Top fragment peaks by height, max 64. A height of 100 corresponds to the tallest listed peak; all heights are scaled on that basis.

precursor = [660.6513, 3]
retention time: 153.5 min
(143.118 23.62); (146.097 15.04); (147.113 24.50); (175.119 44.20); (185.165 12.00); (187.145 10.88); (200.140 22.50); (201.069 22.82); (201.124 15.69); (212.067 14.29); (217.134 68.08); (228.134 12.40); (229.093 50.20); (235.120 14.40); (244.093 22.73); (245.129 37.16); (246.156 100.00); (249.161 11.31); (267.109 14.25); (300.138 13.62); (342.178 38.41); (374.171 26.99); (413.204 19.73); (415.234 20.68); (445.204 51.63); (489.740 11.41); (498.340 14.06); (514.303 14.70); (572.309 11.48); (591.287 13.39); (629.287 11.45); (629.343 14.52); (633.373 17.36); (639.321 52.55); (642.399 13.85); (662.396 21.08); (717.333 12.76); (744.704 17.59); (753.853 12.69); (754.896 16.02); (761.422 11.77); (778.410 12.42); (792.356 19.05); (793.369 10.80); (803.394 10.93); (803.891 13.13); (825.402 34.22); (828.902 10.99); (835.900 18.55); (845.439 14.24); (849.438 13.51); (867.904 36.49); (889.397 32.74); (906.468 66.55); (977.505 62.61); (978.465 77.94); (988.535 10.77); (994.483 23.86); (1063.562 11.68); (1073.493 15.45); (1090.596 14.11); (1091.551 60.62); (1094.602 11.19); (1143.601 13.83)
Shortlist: unknown

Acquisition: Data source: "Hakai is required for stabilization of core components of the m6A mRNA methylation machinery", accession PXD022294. Derived from Drosophila melanogaster. Sample conditions: strain: S2R+; material: cells; genotype: control knockdown (lacZ dsRNA). The peptides come from proteins digested with trypsin. Data were collected with HCD fragmentation on Q Exactive Plus.